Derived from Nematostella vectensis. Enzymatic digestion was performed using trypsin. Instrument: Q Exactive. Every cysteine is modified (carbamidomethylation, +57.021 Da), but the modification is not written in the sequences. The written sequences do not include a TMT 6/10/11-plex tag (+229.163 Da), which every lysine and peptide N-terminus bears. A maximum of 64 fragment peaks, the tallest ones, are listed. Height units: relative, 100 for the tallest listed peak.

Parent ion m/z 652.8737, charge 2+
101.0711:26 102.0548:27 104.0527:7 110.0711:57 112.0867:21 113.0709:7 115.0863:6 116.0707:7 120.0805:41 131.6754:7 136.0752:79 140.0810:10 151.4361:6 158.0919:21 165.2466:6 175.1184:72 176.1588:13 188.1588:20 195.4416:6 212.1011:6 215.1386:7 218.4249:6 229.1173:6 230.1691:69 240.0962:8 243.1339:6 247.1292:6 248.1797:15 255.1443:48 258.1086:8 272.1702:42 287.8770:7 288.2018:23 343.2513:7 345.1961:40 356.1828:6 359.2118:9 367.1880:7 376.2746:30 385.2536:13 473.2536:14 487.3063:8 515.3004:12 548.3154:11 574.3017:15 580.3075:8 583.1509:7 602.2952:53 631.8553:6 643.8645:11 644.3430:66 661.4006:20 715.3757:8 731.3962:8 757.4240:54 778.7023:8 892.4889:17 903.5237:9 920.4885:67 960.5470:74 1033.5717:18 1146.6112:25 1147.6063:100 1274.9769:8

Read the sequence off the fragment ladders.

Precursor: m/z 652.8737; charge: 2+; neutral mass: 1303.733 Da.

The y series goes from the C-terminus, and its starting value is water plus a proton (19.018):
y1 175.1184: +156.1006 = R
y2 272.1702: +97.0518 = P
y3 385.2536: +113.0834 = L/I
y4 548.3154: +163.0618 = Y
y5 661.4006: +113.0852 = L/I
y7 903.5237: +242.1231 = maybe E + L/I; order not shown
y8 960.5470: +57.0233 = G
Interval from the last y ion to the full peptide (MH+): 344.19 = D with the terminal +229.16

b series, read from the N-terminus, starting from a proton (1.007):
b1 345.1961: +344.1888 = D with the terminal +229.16
b3 515.3004: +170.1043 = maybe A + V, or G + L/I; order not shown
b4 644.3430: +129.0426 = E
b5 757.4240: +113.0810 = L/I
b6 920.4885: +163.0645 = Y
b7 1033.5717: +113.0832 = L/I
End of the b ladder to MH+ - H2O: 253.16 = maybe P + R; order not shown

From b 515.3004, y 903.5237 and the neutral mass: 113.08 = L/I

With a calculated mass of 1303.734 Da, DGLELYIPR is the matched peptide. The steps do not tell L from I, so the letters chosen there are not shown by the ladders.

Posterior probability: 99%
Interpreted peaks: Imm-E (102.05); Imm-R-NH3 (112.09); Imm-Y (136.08); y1-NH3 (158.09); y1 (175.12); int LE-CO (215.14); cleaved tag (230.17); int LE (243.13); y2-NH3 (255.14); y2 (272.17); b1 (345.20); y3 (385.25); a3 (487.31); b3 (515.30); y4 (548.32); precursor-H2O^2 (643.86); b4 (644.34); y5 (661.40); b5 (757.42); a6 (892.49); y7 (903.52); b6 (920.49); y8 (960.55); b7 (1033.57)